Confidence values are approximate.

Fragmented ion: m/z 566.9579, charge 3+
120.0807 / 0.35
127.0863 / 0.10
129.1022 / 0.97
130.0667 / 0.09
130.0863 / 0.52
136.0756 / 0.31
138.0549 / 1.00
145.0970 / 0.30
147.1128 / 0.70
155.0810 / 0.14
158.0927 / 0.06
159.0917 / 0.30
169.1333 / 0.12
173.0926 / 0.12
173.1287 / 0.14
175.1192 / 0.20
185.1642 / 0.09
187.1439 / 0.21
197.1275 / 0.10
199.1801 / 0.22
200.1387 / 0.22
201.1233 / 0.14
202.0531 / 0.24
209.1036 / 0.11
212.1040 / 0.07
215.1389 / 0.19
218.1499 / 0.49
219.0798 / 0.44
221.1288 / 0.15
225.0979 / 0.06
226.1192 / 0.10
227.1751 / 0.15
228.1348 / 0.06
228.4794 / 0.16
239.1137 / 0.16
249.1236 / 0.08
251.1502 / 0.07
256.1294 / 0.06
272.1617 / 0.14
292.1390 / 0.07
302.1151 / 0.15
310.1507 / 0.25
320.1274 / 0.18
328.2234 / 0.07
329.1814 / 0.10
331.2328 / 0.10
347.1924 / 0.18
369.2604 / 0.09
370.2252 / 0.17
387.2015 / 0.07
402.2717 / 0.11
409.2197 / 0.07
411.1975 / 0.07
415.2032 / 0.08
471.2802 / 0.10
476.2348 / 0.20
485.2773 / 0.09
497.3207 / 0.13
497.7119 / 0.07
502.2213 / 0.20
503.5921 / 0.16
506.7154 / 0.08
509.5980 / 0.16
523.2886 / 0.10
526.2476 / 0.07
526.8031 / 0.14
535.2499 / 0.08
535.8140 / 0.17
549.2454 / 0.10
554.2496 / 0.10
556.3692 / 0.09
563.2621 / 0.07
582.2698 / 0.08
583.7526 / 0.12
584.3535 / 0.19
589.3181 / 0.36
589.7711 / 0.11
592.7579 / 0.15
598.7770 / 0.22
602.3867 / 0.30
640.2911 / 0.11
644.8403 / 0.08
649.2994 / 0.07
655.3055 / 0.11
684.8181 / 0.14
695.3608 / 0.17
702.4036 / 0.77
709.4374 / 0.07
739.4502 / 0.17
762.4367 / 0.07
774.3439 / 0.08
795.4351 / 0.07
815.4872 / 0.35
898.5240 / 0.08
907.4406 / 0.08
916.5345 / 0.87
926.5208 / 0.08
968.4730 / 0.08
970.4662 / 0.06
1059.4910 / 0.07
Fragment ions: immonium F (120.0807), y1-18 (129.1022), y1-17 (130.0863), a2 (145.0970), y1 (147.1128), b2-18 (155.0810), immonium W (159.0917), b2 (173.0926), y2-18 (200.1387), y2-17 (201.1233), y2 (218.1499), int. SLA (272.1617), b3-18 (292.1390), b3 (310.1507), y3 (331.2328), y7^2 (370.2252), y4 (402.2717), int. HSLA (409.2197), b4 (411.1975), y13^3 (509.5980), b9^2 (549.2454), b10-18^2 (583.7526), b10^2 (592.7579), y6 (602.3867), b11-18^2 (640.2911), y11^2 (644.8403), b11^2 (649.2994), b12^2 (684.8181), y12^2 (695.3608), y7 (739.4502), b7 (774.3439)
Proposed sequence: TAHTFESWHSLALAK (99%)
PTMs: none
Theoretical neutral mass: 1697.8526 Da
Bond coverage: 11 of 14
Protein: Protein Aster-A (GRAMD1A, Q96CP6)
Position in protein: 639-653
Organism: Homo sapiens
Residues the ladder does not order: T1-A2, F5-S7
Apparently also in the isolation window: AM(ox)TILLEEAK, charge 2, m/z 567.81; its peaks: b2 (219.0798), b3 (320.1274), y3 (347.1924), y4 (476.2348), y5 (589.3181), y6 (702.4036), y7 (815.4872), y8 (916.5345)

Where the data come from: The biological material was derived from Homo sapiens. Recorded for this sample: strain: HEK-293T; material: nuclear extract; extract: mNeonGreen-Trap immunoprecipitation. The digestion used trypsin. Instrument used: Orbitrap Exploris 480. Fragmentation used: HCD.